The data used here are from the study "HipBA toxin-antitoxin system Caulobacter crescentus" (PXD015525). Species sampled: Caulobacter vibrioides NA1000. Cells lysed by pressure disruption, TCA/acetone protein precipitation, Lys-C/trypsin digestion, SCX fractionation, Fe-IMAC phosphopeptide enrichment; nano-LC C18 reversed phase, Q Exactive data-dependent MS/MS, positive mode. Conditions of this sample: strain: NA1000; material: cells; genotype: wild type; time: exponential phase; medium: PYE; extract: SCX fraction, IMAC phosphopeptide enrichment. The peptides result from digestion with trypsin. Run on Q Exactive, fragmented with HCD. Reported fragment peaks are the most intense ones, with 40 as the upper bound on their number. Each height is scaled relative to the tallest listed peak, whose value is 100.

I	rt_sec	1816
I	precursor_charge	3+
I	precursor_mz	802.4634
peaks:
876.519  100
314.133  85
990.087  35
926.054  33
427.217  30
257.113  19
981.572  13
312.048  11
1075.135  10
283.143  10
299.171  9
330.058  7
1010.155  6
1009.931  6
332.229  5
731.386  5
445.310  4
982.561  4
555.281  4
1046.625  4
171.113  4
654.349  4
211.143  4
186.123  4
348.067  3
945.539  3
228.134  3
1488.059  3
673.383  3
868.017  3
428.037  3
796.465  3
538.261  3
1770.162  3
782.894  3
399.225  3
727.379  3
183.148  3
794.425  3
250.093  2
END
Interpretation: [+27.9949]-EVGLQVPLVVRLEGTNVELGKK, 0.40
Neutral mass: 2404.368 Da
Peak annotations:
- 876.519: y16++
- 314.133: b3+
- 990.087: y18++
- 926.054: y17++
- 427.217: b4+
- 257.113: b2+
- 981.572: y18-NH3++
- 1075.135: y20++
- 299.171: internal GLQ
- 332.229: y3+
- 445.310: y4+
- 555.281: b5+
- 1046.625: y19++
- 171.113: internal GL
- 654.349: b6+
- 211.143: internal PL
- 186.123: internal GK
- 945.539: y9+
- 228.134: internal QV
- 796.465: precursor-H2O+++
- 399.225: a4+
- 183.148: internal PL-CO